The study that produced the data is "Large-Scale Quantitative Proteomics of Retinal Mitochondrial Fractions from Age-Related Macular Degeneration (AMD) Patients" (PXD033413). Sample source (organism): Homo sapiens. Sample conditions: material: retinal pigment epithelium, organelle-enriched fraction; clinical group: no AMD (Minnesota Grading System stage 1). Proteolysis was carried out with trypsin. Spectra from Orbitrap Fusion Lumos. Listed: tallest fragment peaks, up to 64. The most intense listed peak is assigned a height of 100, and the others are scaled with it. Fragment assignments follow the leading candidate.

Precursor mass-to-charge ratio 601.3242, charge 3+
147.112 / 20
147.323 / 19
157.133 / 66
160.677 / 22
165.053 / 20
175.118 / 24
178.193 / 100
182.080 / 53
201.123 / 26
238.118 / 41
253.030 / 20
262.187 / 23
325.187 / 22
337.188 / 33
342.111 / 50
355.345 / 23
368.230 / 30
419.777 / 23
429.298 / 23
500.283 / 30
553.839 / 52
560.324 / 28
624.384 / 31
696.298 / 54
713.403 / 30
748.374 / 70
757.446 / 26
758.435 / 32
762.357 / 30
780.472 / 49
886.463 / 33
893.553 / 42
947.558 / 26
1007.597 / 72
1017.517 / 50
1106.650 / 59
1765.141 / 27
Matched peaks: 182.080 (y1 +Y) | 342.111 (y2 +C[Carbamidomethyl]) | 696.298 (y6) | 624.384 (b6) | 780.472 (b8 +VG) | 893.553 (b9 +L) | 1007.597 (b10 +N) | 1106.650 (b11 +V) | 553.839 (b11^2+) | 175.118 (b3-18^2+)
Best hit: RPLVASVGLNVPASVC[Carbamidomethyl]Y
Assignment confidence: fairly high
Other possibilities: -
Modifications: carbamidomethylation on C16; Elemental formula: C80H132N22O23S; Error: -2.7 ppm; Intensity explained: 35%; Bonds covered: 7 of 16; Precursor neutral mass: 1800.951 Da; Cleavage: one end was not made by the enzyme